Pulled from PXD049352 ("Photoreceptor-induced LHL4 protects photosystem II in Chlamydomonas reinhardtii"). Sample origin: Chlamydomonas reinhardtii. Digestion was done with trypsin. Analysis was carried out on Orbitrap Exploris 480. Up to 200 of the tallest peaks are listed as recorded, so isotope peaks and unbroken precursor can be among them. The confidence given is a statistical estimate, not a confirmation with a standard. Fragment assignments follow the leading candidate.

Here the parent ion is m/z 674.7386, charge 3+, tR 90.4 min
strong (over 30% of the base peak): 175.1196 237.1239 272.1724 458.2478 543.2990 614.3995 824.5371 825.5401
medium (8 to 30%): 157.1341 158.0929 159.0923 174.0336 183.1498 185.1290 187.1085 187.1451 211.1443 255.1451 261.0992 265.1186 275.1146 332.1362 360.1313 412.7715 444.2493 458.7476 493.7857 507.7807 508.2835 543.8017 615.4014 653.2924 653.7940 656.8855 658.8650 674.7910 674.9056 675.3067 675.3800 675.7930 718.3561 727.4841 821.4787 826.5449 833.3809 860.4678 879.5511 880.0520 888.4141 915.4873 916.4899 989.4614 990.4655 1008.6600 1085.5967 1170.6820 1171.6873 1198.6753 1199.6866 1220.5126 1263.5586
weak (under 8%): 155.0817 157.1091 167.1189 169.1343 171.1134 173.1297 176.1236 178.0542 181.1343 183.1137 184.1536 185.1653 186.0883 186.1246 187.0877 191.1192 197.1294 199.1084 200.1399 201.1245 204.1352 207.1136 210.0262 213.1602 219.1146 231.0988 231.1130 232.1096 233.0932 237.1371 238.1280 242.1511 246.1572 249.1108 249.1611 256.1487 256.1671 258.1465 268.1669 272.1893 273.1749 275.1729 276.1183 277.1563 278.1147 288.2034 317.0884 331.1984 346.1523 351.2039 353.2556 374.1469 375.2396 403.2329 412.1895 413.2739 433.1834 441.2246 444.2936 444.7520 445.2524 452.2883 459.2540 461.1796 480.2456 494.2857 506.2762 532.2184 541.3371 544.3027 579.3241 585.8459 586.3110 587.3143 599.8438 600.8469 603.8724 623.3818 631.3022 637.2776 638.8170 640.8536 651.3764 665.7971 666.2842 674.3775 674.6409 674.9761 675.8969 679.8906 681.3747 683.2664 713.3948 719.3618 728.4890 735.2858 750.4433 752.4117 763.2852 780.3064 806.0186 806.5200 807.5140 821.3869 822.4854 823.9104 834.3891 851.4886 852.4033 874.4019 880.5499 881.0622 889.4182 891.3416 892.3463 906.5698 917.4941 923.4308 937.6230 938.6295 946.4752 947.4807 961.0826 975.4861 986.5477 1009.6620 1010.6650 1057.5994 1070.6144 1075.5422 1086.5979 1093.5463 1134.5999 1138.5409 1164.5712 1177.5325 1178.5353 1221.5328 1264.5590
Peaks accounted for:
ion	m/z
y1-H2O	157.1091
int. AI-CO	157.1341
y1-NH3	158.0929
int. VA	171.1134
y1	175.1196
y1 M+1	176.1236
int. IP-CO	183.1498
int. IP-CO M+1	184.1536
int. AI	185.1290
int. IP	211.1443
a2	237.1239
int. HV	237.1371
a2 M+1	238.1280
int. GIA	242.1511
b2	265.1186
int. PLG	268.1669
b3	412.1895
y8^2+	412.7715
y8^2+ M+1	413.2739
y4	444.2936
int. PLGIA	452.2883
b7^2+	458.2478
b7^2+ M+1	458.7476
b8^2+	507.7807
b8^2+ M+1	508.2835
b9^2+	543.2990
b9^2+ M+1	543.8017
b9^2+ M+2	544.3027
b10^2+	599.8438
y6	614.3995
y6 M+1	615.4014
b5	681.3747
y7	727.4841
y7 M+1	728.4890
y15^2+	806.0186
y15^2+ M+1	806.5200
y8	824.5371
y8 M+1	825.5401
y8 M+2	826.5449
y16^2+	879.5511
y16^2+ M+1	880.0520
y16^2+ M+2	880.5499
b7	915.4873
b7 M+1	916.4899
b7 M+2	917.4941
y9	937.6230
y9 M+1	938.6295
y17^2+	961.0826
y10	1008.6600
y10 M+1	1009.6620
y10 M+2	1010.6650
a9	1057.5994
b9	1085.5967
b9 M+1	1086.5979
a10	1170.6820
a10 M+1	1171.6873
b10	1198.6753
b10 M+1	1199.6866
Peptide call: TYFLRPHVAIPLGIAVVR 0.99
Mods: none
Chemical formula: C97H156N26O21
Calculated mass: 2021.1938 Da
Explained intensity: 47%
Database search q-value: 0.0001
Neutral mass: 2021.194 Da
Residues whose order the peaks leave open: L4-R5, P6-H7, G13-I14, A15-V17